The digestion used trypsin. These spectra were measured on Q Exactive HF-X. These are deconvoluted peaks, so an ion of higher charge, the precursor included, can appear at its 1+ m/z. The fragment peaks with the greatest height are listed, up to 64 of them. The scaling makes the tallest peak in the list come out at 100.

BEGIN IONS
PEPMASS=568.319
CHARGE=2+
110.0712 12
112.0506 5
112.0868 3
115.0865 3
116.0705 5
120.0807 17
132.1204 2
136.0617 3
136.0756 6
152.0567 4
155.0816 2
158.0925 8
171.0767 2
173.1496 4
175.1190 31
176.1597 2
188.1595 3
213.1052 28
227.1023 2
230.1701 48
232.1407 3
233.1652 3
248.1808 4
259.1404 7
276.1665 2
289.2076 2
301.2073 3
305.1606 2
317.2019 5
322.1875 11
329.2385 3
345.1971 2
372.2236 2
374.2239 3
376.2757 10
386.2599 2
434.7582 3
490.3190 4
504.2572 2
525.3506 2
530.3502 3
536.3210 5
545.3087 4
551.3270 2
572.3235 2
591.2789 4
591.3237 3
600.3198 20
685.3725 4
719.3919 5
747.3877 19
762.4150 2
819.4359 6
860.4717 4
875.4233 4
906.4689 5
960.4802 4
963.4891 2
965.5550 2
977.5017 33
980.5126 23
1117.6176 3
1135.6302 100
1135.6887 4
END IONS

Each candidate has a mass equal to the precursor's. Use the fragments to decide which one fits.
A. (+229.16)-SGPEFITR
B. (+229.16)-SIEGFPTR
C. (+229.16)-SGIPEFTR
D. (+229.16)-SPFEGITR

A fits best.

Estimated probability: 98%
Matched peaks: 112.0868: imm R-NH3, 120.0807: imm F, 158.0925: y1-NH3, 175.1190: y1, 230.1701: cleaved tag, 259.1404: y2-NH3, 276.1665: y2, 289.2076: a1, 317.2019: b1, 372.2236: y3-NH3, 374.2239: b2, 536.3210: y4, 572.3235: a4, 600.3198: b4, 719.3919: a5, 747.3877: b5, 762.4150: y6, 819.4359: y7, 860.4717: b6, 1135.6302: p